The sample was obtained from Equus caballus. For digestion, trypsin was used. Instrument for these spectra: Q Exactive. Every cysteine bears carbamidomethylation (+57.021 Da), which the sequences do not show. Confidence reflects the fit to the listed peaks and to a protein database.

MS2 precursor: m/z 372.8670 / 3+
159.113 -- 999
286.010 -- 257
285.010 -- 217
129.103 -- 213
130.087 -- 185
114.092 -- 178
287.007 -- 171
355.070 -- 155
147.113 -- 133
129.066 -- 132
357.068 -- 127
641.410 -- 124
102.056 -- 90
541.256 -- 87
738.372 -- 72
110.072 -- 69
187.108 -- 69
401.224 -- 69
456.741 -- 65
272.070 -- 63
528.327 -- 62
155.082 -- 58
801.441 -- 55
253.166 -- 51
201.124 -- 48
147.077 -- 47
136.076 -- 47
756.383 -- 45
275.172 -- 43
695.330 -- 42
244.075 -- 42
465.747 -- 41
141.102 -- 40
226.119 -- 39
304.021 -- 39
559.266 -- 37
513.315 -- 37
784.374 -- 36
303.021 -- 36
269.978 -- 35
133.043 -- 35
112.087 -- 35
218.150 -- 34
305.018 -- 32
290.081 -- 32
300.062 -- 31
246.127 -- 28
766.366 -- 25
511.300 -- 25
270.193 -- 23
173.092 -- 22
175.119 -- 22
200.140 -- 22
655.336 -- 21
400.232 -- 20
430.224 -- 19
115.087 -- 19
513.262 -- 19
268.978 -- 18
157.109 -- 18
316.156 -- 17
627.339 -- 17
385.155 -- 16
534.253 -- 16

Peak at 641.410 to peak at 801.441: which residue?
It works out to 160.031, which fits cysteine (C) with carbamidomethylation (residue mass 160.031).

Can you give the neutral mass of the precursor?
In daltons, 1115.579, from (m/z − 1.00728) × 3.

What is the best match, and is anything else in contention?
#1 SVECLRPGAK: near certain, 99%

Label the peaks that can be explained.
- imm(E), 102.06
- imm(R-NH3), 112.09
- internal GA, 129.07
- y1-H2O, 129.10
- y1-NH3, 130.09
- imm(C(cam)), 133.04
- y1, 147.11
- internal PG, 155.08
- a2, 159.11
- b2, 187.11
- y2-H2O, 200.14
- y2-NH3, 201.12
- y2, 218.15
- internal PGA, 226.12
- internal LR, 270.19
- internal EC-H2O, 272.07
- y3, 275.17
- internal EC, 290.08
- y7++, 401.22
- internal CLR, 430.22
- y8-H2O++, 456.74
- y8++, 465.75
- y5-NH3, 511.30
- y5, 528.33
- internal ECLR, 559.27
- y6, 641.41
- y7, 801.44

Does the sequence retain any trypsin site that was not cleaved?
No, none.

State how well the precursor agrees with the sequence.
Compared with the calculated m/z (372.8659), the error amounts to +3.1 ppm.